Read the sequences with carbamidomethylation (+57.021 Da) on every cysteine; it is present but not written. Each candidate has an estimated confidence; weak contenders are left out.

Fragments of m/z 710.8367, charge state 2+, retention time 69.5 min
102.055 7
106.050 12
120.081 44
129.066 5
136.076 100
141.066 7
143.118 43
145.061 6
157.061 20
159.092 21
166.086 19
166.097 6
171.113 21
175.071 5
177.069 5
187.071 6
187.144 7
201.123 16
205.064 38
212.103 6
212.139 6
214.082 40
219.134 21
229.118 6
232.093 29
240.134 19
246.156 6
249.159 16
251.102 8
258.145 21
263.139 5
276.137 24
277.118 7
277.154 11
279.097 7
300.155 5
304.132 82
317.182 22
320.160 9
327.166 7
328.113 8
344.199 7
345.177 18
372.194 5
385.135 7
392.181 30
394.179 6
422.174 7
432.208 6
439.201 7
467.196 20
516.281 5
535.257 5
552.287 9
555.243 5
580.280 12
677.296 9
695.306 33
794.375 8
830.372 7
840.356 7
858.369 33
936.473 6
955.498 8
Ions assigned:
  106.050 y(1) +S
  219.134 y(2) +L
  205.064 b(2) +M[+15.9949]G
  304.132 b(3) +V
  467.196 b(4) +Y
  580.280 b(5) +L
  695.306 b(6) +D
  858.369 b(7) +Y
  201.123 y(2)-H2O
  258.145 y(3)-H2O
  345.177 y(4)-H2O
  432.208 y(5)-H2O
  936.473 y(9)-H2O
  141.066 b(2)-CH4SO
  240.134 b(3)-CH4SO
  516.281 b(5)-CH4SO
  677.296 b(6)-H2O
  794.375 b(7)-CH4SO
  840.356 b(7)-H2O
  177.069 a(2)
  276.137 a(3)
  439.201 a(4)
  552.287 a(5)
  830.372 a(7)
  143.118 internal GL-CO
  145.061 internal SG
  157.061 internal SS-H2O
  171.113 internal GL
  175.071 internal SS
  214.082 internal SSG-H2O
  229.118 internal LD
  232.093 internal SSG
  249.159 internal YL-CO
  251.102 internal DY-CO
  263.139 internal VY
  277.154 internal YL
  279.097 internal DY
  320.160 internal GVY
  392.181 internal YLD
  555.243 internal YLDY
  136.076 imm. Y
Rank 1: M[+15.9949]GVYLDYISSGLS, probability 0.99
Formula: C63H97N13O22S | Calculated monoisotopic mass: 1419.6592 Da | Error: -0.2 ppm | Bond coverage: 8 of 12 | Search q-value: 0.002 | Species: Synechococcus sp. | Observed mass: 1419.659 Da

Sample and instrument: Sample from Synechococcus elongatus PCC 7942 = FACHB-805. Conditions of this sample: strain: PCC 7942; material: isolated thylakoid membranes; genotype: wild type; medium: BG11; treatment: growth light (40 µmol photons m-2 s-1); time: 14 days. Proteins were subjected to digestion with trypsin. Instrument for these spectra: Q Exactive.